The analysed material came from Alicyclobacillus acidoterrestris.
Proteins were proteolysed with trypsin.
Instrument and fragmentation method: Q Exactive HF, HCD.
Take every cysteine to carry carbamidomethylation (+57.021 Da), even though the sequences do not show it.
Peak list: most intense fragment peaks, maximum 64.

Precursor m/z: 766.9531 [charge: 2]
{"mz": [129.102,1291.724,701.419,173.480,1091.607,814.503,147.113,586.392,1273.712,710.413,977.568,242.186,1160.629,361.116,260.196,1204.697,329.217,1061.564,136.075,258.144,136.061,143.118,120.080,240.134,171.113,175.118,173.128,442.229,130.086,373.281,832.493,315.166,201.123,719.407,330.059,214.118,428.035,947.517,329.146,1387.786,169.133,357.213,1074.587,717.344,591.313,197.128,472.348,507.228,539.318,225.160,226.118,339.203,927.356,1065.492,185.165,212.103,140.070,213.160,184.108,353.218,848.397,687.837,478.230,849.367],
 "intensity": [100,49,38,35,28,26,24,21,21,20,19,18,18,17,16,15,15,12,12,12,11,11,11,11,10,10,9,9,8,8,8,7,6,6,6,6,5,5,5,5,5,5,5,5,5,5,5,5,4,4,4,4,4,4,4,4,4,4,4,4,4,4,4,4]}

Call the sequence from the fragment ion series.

The neutral mass of the precursor (m/z 766.9531, 2+) is 1531.892 Da.

The y-ion series, read from the C-terminus, with a start of 19.018 (water plus a proton):
y1 147.113: +128.095 = K
y2 260.196: +113.083 = L/I
y3 373.281: +113.085 = L/I
y4 472.348: +99.067 = V
y5 586.392: +114.044 = N
y6 701.419: +115.027 = tentatively D
y7 814.503: +113.084 = L/I
y8 977.568: +163.065 = Y
y9 1091.607: +114.039 = N
y10 1204.697: +113.090 = L/I
y11 1291.724: +87.027 = S
Delta (MH+ - last y): 241.17 = maybe K + L/I; order not shown

b series, N-terminal end first, starting from the mass of a proton (1.007):
b2 242.186: +241.179 = maybe K + L/I; order not shown
b3 329.217: +87.031 = S
b? 719.407: +390.190 = an unread stretch
b? 832.493: +113.086 = L/I
b? 947.517: +115.024 = tentatively D
b? 1061.564: +114.047 = N
b? 1160.629: +99.065 = V
b? 1273.712: +113.083 = L/I
MH+ minus water minus the last b ion: 241.18 = maybe K + L/I; order not shown

Combined: [gap 241.179]SLNYL[gap 115.024]NVLLK. These steps give only the mass of each gap. L is written for L/I.

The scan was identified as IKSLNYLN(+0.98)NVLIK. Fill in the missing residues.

The gap of 241.179 is IK, calculated 241.179.
The gap of 115.024 is N(+0.98), calculated 115.027.
The whole peptide comes to 1531.897 Da, against 1531.892 measured.

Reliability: 99%
Ions assigned: 129.102 (y1-H2O), 130.086 (y1-NH3), 136.075 (immonium Y), 147.113 (y1), 173.128 (internal SL-CO), 185.165 (internal VL-CO), 201.123 (internal SL), 213.160 (internal VL), 214.118 (internal NV), 225.160 (b2-NH3), 242.186 (b2), 260.196 (y2), 315.166 (internal SLN), 329.146 (internal N(+0.98)NV), 329.217 (b3), 373.281 (y3), 442.229 (internal LN(+0.98)NV), 472.348 (y4), 478.230 (internal SLNY), 539.318 (b5-NH3), 586.392 (y5), 701.419 (y6), 710.413 (y12 2+), 719.407 (b6), 814.503 (y7), 832.493 (b7), 947.517 (b8), 977.568 (y8), 1061.564 (b9), 1074.587 (y9-NH3), 1091.607 (y9), 1160.629 (b10), 1204.697 (y10), 1273.712 (b11), 1291.724 (y11)